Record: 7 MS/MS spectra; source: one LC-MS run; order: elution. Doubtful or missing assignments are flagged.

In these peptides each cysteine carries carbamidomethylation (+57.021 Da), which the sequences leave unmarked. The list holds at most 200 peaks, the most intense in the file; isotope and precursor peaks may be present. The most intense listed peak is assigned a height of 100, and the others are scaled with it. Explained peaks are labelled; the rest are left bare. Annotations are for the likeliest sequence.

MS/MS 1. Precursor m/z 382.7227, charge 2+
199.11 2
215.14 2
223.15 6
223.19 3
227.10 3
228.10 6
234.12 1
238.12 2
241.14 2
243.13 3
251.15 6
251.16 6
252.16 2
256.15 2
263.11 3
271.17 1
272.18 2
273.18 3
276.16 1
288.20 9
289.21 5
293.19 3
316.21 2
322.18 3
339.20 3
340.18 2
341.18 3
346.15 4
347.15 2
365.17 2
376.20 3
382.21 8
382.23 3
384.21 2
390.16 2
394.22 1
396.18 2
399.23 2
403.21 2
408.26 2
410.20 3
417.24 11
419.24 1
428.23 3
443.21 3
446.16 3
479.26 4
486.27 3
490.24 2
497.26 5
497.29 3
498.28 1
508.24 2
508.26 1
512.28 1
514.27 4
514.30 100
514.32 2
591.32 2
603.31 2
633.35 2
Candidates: unassigned

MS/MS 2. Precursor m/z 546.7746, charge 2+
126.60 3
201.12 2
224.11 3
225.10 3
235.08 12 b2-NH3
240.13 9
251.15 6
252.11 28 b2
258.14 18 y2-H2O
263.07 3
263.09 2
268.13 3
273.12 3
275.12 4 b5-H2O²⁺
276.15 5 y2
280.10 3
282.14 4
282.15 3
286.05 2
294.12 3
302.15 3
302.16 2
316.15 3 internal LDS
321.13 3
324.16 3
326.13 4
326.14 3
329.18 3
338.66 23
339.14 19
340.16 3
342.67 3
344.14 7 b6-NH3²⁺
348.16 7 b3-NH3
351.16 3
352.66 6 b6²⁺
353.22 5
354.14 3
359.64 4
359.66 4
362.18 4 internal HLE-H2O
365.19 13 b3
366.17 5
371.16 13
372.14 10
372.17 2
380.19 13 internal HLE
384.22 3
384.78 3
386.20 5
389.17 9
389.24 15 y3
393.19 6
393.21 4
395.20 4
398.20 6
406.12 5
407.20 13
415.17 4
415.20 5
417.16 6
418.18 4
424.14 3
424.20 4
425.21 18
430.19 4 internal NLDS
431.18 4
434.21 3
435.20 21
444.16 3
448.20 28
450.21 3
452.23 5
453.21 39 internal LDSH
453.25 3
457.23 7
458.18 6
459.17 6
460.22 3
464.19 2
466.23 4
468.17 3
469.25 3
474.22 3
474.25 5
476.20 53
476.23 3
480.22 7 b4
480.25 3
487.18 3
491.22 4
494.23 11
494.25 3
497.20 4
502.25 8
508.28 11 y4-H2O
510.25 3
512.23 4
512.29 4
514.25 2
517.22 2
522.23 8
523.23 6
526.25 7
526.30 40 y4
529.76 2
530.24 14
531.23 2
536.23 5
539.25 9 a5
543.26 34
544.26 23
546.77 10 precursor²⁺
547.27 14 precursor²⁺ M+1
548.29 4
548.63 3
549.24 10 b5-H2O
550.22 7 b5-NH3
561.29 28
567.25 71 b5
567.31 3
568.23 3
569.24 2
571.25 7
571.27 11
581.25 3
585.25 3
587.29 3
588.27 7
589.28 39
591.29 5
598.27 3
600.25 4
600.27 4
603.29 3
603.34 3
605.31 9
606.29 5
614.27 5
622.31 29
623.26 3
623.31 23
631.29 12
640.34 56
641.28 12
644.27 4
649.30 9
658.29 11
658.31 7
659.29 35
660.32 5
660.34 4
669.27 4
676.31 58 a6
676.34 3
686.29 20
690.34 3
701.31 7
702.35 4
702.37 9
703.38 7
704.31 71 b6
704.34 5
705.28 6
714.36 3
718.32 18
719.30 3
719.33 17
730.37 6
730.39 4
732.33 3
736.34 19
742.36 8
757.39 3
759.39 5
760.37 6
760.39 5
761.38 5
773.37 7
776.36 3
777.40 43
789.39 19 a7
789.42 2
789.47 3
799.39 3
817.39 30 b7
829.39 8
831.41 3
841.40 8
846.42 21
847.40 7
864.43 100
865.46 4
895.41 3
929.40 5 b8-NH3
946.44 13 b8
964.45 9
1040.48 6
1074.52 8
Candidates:
#1 HNLDSHLEK	tentative
#2 HNLDSHELK	speculative
These differ by one swap of neighbours.

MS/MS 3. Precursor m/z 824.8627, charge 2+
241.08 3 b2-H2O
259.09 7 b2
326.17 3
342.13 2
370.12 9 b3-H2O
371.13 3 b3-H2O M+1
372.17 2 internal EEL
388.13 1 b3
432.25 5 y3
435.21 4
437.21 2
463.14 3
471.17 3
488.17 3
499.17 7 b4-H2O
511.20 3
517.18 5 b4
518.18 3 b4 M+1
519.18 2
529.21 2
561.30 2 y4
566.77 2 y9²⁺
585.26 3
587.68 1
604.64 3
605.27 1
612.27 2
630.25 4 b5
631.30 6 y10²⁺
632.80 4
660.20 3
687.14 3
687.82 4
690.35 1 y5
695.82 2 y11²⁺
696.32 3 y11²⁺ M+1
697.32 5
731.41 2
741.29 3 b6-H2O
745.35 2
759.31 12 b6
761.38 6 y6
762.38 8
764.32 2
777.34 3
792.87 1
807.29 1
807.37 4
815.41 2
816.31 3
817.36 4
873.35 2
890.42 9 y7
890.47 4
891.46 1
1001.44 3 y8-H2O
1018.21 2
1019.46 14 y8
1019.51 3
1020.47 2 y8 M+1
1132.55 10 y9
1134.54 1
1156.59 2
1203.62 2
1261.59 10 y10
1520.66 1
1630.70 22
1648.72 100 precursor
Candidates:
#1 EEEELEEAEEERK	firm
Monoisotopic mass: 1647.7112 Da
Precursor mass error: -0.2 ppm
Share of listed intensity explained: 64%
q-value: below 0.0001

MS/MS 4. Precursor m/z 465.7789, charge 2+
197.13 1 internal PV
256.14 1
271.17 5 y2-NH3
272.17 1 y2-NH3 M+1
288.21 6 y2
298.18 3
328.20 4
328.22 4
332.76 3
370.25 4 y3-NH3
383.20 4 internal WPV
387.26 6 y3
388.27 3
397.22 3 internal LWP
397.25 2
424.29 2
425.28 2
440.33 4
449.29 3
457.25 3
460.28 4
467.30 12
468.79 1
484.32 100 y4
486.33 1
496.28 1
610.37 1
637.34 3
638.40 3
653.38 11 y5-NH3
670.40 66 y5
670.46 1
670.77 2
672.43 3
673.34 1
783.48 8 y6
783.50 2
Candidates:
#1 FLWPVLR	good
Monoisotopic mass: 929.5487 Da
Precursor mass error: -5.9 ppm
Share of listed intensity explained: 75%
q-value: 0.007

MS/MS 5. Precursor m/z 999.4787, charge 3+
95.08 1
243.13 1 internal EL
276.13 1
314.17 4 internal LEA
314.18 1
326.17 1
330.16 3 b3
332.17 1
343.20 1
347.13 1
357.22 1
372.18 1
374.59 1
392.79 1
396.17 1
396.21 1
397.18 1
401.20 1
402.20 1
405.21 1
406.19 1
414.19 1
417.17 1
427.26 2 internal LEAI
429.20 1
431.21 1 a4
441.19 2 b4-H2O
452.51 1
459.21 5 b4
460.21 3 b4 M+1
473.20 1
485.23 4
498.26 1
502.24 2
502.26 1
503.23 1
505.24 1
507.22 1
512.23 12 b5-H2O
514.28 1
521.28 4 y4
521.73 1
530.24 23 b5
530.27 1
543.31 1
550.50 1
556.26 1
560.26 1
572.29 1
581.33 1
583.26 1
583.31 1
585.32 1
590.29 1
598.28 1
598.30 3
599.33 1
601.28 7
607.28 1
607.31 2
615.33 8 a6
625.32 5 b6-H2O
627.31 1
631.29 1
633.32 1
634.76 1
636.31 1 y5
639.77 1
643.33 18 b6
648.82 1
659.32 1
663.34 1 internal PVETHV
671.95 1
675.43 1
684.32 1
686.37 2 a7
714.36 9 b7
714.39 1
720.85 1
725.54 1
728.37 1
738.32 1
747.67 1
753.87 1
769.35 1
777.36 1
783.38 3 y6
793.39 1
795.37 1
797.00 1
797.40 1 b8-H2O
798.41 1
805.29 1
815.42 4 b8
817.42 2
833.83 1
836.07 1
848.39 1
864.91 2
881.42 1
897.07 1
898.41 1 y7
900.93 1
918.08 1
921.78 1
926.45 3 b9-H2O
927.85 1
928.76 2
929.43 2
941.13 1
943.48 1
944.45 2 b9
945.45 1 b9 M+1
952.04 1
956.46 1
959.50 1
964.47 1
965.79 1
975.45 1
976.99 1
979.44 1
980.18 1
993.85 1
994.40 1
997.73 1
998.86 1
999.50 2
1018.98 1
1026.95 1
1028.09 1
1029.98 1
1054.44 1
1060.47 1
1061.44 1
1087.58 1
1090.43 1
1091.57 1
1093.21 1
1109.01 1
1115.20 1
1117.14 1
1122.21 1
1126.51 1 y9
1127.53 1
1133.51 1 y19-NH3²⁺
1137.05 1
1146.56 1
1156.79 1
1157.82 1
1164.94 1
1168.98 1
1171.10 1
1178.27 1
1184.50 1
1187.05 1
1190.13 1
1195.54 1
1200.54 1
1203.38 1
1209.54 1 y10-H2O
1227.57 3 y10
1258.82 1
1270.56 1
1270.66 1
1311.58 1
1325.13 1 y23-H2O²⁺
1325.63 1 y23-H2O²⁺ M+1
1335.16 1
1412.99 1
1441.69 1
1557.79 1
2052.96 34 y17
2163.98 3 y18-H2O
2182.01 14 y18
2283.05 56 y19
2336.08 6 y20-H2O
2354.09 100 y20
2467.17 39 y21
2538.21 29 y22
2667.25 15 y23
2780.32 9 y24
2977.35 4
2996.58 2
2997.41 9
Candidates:
#1 SELEAIATEPVETHVYTVEDFDAFQR	good
Monoisotopic mass: 2995.4087 Da
Precursor mass error: +1.9 ppm
Share of listed intensity explained: 75%
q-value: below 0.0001

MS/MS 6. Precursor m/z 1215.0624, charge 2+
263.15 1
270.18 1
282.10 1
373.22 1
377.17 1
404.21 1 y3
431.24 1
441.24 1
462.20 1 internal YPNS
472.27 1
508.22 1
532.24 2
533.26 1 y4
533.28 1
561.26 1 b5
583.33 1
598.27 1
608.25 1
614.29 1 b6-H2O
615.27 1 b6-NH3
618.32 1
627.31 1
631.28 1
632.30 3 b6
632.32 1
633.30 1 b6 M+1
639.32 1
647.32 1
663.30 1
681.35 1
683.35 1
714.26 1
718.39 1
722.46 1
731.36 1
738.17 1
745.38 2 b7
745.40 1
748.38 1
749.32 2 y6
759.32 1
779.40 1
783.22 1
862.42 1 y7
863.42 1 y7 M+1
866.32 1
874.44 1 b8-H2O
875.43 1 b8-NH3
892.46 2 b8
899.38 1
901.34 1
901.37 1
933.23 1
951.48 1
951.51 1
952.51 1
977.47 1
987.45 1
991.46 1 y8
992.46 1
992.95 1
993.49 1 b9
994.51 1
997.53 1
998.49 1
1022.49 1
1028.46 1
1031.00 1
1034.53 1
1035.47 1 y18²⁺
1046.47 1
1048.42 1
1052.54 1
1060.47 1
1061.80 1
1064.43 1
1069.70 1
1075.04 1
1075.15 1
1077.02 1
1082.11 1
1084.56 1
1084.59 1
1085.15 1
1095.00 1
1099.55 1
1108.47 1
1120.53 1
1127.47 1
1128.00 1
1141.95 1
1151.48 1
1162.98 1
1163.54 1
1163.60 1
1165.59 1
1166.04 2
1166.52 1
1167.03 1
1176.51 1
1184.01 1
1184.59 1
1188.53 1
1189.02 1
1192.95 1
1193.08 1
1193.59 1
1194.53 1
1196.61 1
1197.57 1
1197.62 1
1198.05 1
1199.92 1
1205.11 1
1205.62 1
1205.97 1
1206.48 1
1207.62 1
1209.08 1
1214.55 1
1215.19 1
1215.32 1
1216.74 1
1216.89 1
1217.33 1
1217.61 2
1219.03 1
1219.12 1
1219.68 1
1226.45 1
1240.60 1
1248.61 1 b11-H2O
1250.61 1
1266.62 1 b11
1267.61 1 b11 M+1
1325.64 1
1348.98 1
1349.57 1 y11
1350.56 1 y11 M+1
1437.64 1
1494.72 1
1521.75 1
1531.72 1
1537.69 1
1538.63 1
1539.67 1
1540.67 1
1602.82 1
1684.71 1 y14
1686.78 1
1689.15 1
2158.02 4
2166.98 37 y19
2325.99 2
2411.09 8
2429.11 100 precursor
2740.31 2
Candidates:
#1 VYPNSALFTSWGDELSEEEQK	good
Monoisotopic mass: 2428.1071 Da
Precursor mass error: +1.3 ppm
Share of listed intensity explained: 64%
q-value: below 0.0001

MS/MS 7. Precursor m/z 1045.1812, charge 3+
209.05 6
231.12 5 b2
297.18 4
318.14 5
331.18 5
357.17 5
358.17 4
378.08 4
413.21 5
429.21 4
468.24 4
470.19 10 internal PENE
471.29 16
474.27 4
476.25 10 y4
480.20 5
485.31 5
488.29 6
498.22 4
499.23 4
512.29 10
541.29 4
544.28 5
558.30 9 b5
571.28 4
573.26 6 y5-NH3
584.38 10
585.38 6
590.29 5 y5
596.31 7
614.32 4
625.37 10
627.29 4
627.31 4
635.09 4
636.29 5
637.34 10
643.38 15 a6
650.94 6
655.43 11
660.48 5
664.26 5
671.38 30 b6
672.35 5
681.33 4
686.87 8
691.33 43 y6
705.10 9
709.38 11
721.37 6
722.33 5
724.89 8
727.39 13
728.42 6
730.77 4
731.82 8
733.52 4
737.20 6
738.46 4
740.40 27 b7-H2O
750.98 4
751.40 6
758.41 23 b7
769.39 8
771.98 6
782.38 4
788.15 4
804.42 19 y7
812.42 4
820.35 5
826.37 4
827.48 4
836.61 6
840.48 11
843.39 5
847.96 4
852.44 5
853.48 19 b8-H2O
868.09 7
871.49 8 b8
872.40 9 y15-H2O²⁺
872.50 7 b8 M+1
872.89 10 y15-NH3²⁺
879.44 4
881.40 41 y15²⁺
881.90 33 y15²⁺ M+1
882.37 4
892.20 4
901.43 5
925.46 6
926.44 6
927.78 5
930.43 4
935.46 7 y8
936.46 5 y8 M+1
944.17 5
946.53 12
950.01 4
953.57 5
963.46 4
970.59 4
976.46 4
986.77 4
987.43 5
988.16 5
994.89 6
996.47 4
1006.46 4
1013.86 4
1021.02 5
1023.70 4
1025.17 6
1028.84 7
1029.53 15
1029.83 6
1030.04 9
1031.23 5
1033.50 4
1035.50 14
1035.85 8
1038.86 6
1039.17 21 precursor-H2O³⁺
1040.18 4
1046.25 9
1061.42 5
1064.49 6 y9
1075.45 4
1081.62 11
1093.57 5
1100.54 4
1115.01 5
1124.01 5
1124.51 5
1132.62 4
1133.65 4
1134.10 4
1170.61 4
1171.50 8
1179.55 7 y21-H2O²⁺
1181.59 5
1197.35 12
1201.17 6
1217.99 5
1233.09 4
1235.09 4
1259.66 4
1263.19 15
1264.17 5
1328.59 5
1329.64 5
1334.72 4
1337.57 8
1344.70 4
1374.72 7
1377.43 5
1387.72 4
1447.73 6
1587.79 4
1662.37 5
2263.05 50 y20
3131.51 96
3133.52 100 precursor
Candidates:
#1 MVVLDISLPTGFVPENEDLEMLTNSVDR	good
Monoisotopic mass: 3132.5359 Da
Precursor mass error: -4.5 ppm
Share of listed intensity explained: 37%
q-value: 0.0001

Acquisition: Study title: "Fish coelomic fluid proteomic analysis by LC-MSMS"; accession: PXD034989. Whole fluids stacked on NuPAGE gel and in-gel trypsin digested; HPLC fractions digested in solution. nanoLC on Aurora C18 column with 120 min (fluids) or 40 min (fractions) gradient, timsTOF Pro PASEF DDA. Protein cleavage by trypsin. Source instrument: timsTOF Pro.